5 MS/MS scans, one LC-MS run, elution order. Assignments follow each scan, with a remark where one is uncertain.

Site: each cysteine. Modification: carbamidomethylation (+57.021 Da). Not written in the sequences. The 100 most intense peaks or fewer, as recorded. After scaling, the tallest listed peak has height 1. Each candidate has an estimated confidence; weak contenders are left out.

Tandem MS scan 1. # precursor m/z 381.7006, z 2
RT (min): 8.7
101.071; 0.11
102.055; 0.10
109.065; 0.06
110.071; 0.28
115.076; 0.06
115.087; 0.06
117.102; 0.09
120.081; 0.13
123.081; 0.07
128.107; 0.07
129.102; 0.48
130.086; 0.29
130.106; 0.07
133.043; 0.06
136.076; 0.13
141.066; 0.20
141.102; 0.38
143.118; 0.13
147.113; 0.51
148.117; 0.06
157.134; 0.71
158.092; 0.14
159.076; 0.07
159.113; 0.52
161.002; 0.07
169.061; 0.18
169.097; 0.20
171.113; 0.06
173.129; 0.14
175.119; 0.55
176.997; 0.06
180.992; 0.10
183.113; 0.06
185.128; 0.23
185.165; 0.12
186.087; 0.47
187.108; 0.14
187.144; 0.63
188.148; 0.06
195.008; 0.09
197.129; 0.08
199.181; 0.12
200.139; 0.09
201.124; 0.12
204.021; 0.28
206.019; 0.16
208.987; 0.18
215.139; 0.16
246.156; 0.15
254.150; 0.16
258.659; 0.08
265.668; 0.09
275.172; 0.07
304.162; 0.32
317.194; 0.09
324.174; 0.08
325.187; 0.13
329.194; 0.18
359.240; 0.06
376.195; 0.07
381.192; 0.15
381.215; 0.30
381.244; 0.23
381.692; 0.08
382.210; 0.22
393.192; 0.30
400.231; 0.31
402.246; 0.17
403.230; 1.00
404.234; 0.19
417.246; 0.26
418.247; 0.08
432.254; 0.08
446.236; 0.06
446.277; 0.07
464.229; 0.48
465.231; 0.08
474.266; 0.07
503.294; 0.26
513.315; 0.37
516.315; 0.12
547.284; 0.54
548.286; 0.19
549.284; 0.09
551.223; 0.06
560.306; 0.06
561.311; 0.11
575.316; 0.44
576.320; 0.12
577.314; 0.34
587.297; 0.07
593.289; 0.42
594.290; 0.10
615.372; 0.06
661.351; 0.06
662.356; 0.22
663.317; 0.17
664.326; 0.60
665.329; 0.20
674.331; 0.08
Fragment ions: a2+ 158.092, b2-NH3+ 169.061, y1+ 175.119, b2+ 186.087, y2+ 246.156, y3-CH4SO+ 329.194, y3+ 393.192, y4-CH4SO+ 400.231, y4+ 464.229, y4+ isotope 465.231, y5-CH4SO+ 513.315, y5+ 577.314, y6-NH3+ 674.331
Best hit: ANLAM(ox)AR
Reliability: 90%
Calculated monoisotopic mass: 761.3854 Da | Mass error: +1.6 ppm | Order not shown by the fragments: A1-N2

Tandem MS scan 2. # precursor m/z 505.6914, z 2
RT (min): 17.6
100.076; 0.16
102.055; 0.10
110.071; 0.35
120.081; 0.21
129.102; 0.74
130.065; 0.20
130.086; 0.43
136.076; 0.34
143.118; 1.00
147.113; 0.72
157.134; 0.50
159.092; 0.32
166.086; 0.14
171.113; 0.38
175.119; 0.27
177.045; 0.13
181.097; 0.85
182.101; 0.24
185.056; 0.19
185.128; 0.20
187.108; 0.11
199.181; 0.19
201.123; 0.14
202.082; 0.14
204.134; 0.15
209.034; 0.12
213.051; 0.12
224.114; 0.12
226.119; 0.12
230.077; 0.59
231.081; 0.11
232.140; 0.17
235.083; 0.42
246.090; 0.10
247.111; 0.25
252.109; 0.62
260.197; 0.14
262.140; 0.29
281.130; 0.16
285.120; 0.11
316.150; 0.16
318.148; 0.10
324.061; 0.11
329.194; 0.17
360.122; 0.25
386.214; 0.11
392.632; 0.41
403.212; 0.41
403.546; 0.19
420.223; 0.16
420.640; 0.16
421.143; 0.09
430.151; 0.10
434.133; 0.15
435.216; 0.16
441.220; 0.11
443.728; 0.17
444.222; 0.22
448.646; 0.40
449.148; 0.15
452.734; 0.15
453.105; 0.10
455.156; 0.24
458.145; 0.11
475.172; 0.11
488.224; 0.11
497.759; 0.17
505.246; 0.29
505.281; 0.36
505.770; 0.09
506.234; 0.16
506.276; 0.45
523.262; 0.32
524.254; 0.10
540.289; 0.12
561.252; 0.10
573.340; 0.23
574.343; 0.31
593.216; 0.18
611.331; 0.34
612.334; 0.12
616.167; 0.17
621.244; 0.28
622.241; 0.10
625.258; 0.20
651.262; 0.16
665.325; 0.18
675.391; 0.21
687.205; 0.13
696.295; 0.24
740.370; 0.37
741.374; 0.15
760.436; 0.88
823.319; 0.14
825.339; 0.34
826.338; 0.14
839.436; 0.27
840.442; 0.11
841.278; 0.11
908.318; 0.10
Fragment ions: -
Best hit: no peptide assigned

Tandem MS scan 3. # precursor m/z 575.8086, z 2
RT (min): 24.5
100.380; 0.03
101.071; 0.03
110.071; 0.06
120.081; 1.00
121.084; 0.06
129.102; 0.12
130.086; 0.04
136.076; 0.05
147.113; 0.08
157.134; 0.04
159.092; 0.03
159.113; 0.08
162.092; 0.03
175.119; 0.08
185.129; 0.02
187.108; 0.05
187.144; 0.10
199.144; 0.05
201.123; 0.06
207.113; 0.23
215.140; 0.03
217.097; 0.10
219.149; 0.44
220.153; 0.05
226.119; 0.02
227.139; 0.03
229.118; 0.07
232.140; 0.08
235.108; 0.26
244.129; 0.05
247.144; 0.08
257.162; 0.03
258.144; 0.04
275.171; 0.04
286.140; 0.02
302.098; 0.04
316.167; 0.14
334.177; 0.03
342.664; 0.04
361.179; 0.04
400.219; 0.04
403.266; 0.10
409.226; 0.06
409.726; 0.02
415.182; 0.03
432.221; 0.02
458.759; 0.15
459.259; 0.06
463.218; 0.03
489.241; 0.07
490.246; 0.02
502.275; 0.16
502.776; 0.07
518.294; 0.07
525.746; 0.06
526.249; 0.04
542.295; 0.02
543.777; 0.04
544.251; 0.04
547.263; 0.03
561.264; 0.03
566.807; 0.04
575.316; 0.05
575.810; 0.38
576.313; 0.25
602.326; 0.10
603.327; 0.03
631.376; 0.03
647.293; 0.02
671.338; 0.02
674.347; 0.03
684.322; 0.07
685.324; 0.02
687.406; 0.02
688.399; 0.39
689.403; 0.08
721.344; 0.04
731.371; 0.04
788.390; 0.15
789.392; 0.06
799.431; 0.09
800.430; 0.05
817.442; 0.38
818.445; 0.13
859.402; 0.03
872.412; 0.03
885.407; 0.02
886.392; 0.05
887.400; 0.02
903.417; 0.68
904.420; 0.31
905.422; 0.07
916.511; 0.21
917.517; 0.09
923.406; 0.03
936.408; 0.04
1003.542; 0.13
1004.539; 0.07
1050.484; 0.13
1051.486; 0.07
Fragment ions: imm. Q 101.071, imm. F 120.081, imm. F isotope 121.084, y1-H2O+ 129.102, y1-NH3+ 130.086, y1+ 147.113, internal SV-CO 159.113, internal SV 187.108, internal VE-CO 201.123, a2+ 207.113, b2-H2O+ 217.097, internal VE 229.118, b2+ 235.108, internal DK 244.129, y2-H2O+ 257.162, y2-NH3+ 258.144, y2+ 275.171, internal VEG 286.140, b3-H2O+ 316.167, b3+ 334.177, y7-H2O++ 400.219, y3+ 403.266, y7++ 409.226, y7++ isotope 409.726, internal EGID 415.182, y8++ 458.759, y8++ isotope 459.259, b4+ 463.218, y9++ 502.275, y9++ isotope 502.776, y4+ 518.294, p-H2O++ 566.807, p++ 575.810, p++ isotope 576.313, y5+ 631.376, y6+ 688.399, y6+ isotope 689.403, y7-H2O+ 799.431, y7-H2O+ isotope 800.430, y7+ 817.442, y7+ isotope 818.445, y8+ 916.511, y8+ isotope 917.517, y9+ 1003.542, y9+ isotope 1004.539
Best hit: FSVEGIDKQK
Reliability: 99%
Calculated monoisotopic mass: 1149.6030 Da | Mass error: -0.3 ppm | Order not shown by the fragments: none

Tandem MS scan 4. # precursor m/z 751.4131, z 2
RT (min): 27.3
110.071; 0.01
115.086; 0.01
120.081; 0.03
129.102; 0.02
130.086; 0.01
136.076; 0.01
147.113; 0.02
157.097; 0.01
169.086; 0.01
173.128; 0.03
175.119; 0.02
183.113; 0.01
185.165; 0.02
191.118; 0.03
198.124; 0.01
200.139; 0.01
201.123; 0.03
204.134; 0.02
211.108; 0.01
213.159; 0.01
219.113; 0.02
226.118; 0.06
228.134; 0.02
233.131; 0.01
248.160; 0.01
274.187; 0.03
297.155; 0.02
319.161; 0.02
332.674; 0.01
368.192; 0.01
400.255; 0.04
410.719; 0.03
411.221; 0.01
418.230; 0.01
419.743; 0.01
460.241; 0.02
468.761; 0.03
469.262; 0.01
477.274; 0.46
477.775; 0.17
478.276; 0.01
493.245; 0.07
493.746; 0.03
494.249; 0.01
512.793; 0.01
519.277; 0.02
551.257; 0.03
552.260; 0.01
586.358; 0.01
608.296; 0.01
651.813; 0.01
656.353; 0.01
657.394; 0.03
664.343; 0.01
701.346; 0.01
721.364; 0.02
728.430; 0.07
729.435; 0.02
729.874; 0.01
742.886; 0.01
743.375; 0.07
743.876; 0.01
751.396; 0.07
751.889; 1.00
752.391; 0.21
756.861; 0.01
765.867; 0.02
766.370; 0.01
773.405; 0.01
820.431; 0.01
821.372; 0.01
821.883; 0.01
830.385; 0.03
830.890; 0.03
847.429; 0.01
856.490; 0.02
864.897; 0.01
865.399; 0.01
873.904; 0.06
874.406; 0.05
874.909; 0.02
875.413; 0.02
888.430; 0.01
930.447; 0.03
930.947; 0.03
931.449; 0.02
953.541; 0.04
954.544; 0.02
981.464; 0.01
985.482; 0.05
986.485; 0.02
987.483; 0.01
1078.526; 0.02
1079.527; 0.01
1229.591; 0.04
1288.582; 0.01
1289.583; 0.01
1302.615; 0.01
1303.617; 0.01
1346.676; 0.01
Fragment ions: -
Best hit: no reliable match

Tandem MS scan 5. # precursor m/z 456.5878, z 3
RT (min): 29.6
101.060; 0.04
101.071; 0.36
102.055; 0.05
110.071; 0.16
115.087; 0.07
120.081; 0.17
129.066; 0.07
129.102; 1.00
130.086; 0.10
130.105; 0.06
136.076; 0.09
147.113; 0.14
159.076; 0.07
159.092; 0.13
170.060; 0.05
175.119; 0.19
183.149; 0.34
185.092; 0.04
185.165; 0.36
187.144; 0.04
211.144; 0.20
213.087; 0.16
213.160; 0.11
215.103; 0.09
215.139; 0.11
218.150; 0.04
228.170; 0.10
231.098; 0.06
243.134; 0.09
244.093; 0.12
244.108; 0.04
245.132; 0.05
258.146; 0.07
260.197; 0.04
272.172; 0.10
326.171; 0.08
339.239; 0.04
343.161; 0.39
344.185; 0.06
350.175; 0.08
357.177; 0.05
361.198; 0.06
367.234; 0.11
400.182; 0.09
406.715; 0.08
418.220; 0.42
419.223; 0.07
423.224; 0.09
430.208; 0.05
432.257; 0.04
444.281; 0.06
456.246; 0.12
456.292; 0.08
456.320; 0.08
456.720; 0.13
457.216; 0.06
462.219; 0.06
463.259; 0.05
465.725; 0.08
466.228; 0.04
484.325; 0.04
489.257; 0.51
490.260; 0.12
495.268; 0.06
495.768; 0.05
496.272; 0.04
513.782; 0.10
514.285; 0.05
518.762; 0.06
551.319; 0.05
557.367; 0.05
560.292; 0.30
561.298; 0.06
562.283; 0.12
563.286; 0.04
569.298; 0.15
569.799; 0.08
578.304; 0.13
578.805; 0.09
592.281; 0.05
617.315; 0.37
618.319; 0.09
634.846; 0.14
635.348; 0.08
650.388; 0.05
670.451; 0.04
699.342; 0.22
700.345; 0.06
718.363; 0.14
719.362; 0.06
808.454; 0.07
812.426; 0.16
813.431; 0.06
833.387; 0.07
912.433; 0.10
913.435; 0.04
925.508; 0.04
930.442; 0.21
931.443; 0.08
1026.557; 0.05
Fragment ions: imm. W 159.092, y1+ 175.119, b2-NH3+ 211.144, b2+ 228.170, y4++ 245.132, internal LPD 326.171, internal KPL 339.239, y2+ 361.198, y3+ 418.220, y3+ isotope 419.223, internal PLPD 423.224, y9++ 465.725, y9++ isotope 466.228, y4+ 489.257, y4+ isotope 490.260, y5+ 560.292, y5+ isotope 561.298, y11-NH3++ 562.283, y6+ 617.315, y6+ isotope 618.319, y12++ 634.846, y12++ isotope 635.348, b6+ 650.388, y7+ 718.363, y7+ isotope 719.362, b8+ 808.454, y8+ 833.387, y9-H2O+ 912.433, y9-H2O+ isotope 913.435, y9+ 930.442, y9+ isotope 931.443
Best hit: VKPLPDTGAAGWR
Reliability: 99%
Calculated monoisotopic mass: 1366.7357 Da | Mass error: +4.3 ppm | Order not shown by the fragments: P3-L4

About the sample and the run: The proteins underwent trypsin digestion. Tandem mass spectra were obtained on Orbitrap Exploris 480 by means of HCD fragmentation.